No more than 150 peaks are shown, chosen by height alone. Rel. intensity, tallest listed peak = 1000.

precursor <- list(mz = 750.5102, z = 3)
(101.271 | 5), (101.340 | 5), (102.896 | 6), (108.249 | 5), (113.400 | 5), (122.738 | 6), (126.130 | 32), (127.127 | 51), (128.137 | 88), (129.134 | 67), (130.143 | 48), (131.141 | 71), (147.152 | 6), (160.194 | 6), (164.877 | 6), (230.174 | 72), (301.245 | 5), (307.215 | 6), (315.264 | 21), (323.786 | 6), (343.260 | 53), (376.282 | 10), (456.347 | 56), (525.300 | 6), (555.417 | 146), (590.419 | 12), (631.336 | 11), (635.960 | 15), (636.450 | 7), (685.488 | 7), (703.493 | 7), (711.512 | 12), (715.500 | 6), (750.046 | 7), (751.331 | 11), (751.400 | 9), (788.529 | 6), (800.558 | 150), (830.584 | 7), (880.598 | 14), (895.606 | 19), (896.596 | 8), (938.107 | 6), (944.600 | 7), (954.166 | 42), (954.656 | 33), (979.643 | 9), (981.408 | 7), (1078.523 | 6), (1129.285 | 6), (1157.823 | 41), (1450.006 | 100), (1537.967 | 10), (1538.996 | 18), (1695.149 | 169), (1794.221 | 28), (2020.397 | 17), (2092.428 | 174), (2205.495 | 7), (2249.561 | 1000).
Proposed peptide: (+229.16)-ILVPVEVIK(+229.16)PITLK(+229.16)
ID confidence: 90%
Could also be: none close
Modifications: a TMT 6/10/11-plex tag on the N-terminus, a TMT 6/10/11-plex tag on K9 and a TMT 6/10/11-plex tag on K14 | Elemental formula: C100[13C]12H196N19[15N]3O24 | Error: -0.8 ppm | Intensity explained: 81% | Cleavages seen: 9 of 13 | Taxon: Mus musculus | Residues whose order the peaks leave open: P4-E6, P10-I11, T12-L13
What each peak is:
376.282: y1
590.419: y3
800.558: y5
1157.823: y6
635.960: y7++
685.488: y8++
1695.149: y11
1794.221: y12
343.260: b1
456.347: b2
555.417: b3
1450.006: b9
830.584: b11++
315.264: a1
2249.561: parent
230.174: intact tag
126.130: reporter
127.127: reporter
128.137: reporter
129.134: reporter
130.143: reporter
131.141: reporter

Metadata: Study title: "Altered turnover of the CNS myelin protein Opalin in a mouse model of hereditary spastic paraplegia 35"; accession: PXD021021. Source species: Mus musculus. Conditions of this sample: material: brain myelin; mixed conditions: wild type and FA2H knockout at 6, 13 and 17 months. The sample was digested using trypsin. Instrument used: LTQ Orbitrap Velos. The peak lists were processed by MaxQuant, which moves fragments of known charge to their 1+ m/z.